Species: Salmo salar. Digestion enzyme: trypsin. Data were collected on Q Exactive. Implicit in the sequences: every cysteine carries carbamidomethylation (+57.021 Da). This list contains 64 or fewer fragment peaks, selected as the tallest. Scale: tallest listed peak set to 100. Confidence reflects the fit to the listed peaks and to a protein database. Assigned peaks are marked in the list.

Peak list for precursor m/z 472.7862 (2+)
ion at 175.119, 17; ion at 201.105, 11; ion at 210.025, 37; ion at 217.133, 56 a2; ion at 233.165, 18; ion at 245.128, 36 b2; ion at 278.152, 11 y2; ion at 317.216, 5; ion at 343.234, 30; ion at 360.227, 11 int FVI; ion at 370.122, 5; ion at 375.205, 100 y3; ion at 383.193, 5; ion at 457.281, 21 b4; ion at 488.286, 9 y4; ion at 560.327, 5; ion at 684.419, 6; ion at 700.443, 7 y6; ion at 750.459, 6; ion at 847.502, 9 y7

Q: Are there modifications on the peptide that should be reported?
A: No modifications to list.

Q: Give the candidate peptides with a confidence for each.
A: PFVIIPMK - 99%